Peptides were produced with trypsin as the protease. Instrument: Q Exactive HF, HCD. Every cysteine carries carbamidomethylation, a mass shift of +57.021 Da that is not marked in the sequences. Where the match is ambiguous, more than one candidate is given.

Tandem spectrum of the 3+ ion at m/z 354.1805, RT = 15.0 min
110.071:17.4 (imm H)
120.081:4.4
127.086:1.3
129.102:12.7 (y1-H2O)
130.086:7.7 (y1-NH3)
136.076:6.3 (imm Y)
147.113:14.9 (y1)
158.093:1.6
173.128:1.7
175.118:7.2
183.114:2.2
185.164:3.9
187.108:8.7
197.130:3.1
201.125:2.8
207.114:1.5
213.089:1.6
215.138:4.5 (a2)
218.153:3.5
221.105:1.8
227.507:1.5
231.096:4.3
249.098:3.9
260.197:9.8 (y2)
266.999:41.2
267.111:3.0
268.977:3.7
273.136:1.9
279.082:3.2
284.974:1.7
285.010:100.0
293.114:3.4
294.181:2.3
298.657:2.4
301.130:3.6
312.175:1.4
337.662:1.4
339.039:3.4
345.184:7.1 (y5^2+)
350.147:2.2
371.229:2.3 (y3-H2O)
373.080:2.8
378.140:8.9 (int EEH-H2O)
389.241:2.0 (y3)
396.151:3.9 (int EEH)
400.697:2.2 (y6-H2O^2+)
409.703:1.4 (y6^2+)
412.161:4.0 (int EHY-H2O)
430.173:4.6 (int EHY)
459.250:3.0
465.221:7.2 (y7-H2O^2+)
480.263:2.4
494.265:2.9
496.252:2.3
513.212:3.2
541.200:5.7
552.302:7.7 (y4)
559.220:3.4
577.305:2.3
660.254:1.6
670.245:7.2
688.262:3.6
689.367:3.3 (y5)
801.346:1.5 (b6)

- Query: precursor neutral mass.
  1059.520 Da, found by subtracting 1.00728 from the m/z and multiplying the difference by 3.

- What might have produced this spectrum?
    LEEHYELK (confidence 0.99)